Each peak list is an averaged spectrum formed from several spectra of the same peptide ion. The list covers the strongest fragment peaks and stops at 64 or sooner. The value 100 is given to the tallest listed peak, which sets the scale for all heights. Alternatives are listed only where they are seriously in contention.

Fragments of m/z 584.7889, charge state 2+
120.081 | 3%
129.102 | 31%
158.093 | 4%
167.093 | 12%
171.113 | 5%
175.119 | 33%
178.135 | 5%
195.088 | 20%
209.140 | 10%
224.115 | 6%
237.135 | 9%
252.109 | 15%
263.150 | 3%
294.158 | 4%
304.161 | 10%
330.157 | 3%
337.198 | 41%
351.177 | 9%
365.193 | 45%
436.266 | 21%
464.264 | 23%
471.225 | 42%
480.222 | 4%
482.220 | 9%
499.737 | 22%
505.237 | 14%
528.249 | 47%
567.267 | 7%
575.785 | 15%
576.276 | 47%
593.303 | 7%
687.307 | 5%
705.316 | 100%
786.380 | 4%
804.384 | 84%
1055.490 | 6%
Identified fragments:
* 158.093 = y1-NH3
* 167.093 = GH-CO internal
* 171.113 = b2
* 175.119 = y1
* 195.088 = GH internal
* 209.140 = HV-CO internal
* 237.135 = HV internal
* 252.109 = GGH internal
* 294.158 = GHV internal
* 304.161 = y2
* 337.198 = a4
* 351.177 = GGHV internal
* 365.193 = b4
* 436.266 = a5
* 464.264 = b5
* 471.225 = y8²⁺
* 499.737 = y9²⁺
* 505.237 = y4
* 528.249 = y10²⁺
* 575.785 = prec-H2O²⁺
* 576.276 = y5
* 593.303 = b6
* 687.307 = y6-H2O
* 705.316 = y6
* 786.380 = y7-H2O
* 804.384 = y7
* 1055.490 = y10
Assignment: LGGHVEASNER
Assignment confidence: confident
Calculated monoisotopic mass: 1167.5632 Da
Backbone bonds with an ion: 9 of 10
Source protein: GMP synthase [glutamine-hydrolyzing] (guaA, P04079)
Taxon: Escherichia coli
Order not shown by the fragments: S8-N9

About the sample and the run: organism=Escherichia coli. Precursor fragmentation: HCD.